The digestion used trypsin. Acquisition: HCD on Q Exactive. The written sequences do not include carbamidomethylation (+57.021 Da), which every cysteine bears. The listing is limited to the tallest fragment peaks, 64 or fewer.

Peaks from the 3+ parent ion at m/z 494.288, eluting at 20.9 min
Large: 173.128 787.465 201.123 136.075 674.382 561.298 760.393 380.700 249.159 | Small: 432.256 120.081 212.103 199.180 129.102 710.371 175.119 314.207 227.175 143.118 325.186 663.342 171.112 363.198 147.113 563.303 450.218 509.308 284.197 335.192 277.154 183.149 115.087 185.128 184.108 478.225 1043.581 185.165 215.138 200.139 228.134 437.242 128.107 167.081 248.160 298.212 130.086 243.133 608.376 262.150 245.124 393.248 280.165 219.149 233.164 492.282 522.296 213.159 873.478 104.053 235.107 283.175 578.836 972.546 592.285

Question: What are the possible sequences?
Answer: PNLLAVLPGKDTSR, probability 0.99

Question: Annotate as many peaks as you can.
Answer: 175.12 y(1) | 184.11 a(2) | 212.10 b(2) | 245.12 y(2)-NH3 | 262.15 y(2) | 283.18 internal PGK | 284.20 internal LAV | 298.21 internal LLA | 325.19 b(3) | 363.20 y(3) | 380.70 y(7) 2+ | 437.24 y(8) 2+ | 478.23 y(4) | 492.28 b(5)-NH3 | 509.31 b(5) | 522.30 y(10) 2+ | 578.84 y(11) 2+ | 608.38 b(6) | 663.34 y(6) | 760.39 y(7) | 873.48 y(8) | 972.55 y(9) | 1043.58 y(10)